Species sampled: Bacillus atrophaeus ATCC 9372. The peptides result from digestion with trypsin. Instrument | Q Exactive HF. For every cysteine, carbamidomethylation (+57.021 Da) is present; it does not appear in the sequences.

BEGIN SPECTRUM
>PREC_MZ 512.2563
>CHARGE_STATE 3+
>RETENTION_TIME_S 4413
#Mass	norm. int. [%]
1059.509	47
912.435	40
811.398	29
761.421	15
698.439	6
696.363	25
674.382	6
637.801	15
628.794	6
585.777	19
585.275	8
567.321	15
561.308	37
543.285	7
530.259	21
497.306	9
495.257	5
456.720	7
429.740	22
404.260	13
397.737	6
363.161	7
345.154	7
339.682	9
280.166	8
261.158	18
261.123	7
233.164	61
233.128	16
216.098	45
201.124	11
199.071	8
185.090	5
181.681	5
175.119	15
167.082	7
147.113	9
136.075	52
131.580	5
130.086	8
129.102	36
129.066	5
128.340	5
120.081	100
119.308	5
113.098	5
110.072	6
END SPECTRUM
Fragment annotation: 175.12: y1; 404.26: y3; 567.32: y4; 696.36: y5; 811.40: y6; 912.44: y7; 456.72: y7++; 1059.51: y8; 530.26: y8++; 637.80: y10++; 261.16: b2; 339.68: y5-H2O++; 585.28: y9-H2O++; 585.78: y9-NH3++; 628.79: y10-H2O++; 233.16: a2; 216.10: int. SQ; 120.08: F immonium; 136.08: Y immonium
Proposed peptide: LFSQFTDEYTKR
Est. probability: 0.99
PTMs: none
Precursor mass error: +0.5 ppm
Protein match: Porphobilinogen deaminase (hemC, A0ABM5LZL0)
Location: 214-225